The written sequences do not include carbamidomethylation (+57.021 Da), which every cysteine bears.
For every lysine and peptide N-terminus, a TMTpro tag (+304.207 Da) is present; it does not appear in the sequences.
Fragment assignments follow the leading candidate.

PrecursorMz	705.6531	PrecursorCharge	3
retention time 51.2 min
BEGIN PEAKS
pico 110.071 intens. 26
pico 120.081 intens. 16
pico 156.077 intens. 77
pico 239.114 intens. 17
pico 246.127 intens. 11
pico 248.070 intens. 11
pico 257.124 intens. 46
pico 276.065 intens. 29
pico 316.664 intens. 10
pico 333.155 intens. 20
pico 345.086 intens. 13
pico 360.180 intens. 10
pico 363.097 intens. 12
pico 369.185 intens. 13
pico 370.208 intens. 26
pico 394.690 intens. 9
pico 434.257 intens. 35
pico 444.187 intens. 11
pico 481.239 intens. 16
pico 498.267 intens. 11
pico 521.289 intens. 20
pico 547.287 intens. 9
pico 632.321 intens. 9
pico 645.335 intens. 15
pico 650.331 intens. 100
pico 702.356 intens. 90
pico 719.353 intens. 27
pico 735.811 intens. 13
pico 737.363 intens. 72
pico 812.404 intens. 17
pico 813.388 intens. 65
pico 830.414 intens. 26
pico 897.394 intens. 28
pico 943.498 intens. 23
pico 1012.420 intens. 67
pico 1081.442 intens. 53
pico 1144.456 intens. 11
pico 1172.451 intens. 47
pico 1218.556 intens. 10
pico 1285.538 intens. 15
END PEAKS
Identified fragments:
| m/z | ion |
|---|---|
| 650.33 | b3 |
| 702.36 | y6 |
| 156.08 | y1 |
| 737.36 | b4 |
| 1012.42 | b6 |
| 813.39 | y7-NH3 |
| 1172.45 | b7 |
| 257.12 | y2 |
| 434.26 | b1 |
| 276.07 | internal CD |
| 897.39 | b5 |
| 719.35 | b4-H2O |
| 370.21 | y3 |
| 110.07 | H immonium |
| 830.41 | y7 |
| 943.50 | y8 |
| 333.16 | internal QGF |
| 521.29 | b2 |
| 812.40 | y7-H2O |
| 239.11 | y2-H2O |
| 481.24 | y4-NH3 |
| 120.08 | F immonium |
| 1285.54 | b8 |
| 645.34 | y5 |
| 345.09 | internal SCD-H2O |
| 363.10 | internal SCD |
| 248.07 | internal SC |
| 1144.46 | a7 |
| 498.27 | y4 |
| 1218.56 | y10 |
| 632.32 | b3-H2O |
Proposed peptide: ESESCDCLQGFQLTH
Certainty: high, 99%
Modified residues: only the fixed ones | Elemental formula: C81[13C]7H136N22[15N]2O32S2 | Explained intensity: 88% | Bond coverage: 14 of 14 | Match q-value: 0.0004 | Observed mass: 2113.937 Da | Peptide ends: one end was not made by the enzyme

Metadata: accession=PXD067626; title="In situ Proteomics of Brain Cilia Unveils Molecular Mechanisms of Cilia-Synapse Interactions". The sample was sourced from Mus musculus. Experimental condition: extract: streptavidin-enriched biotinylated proteins. Digestion was done with trypsin. Peptide fragmentation: HCD.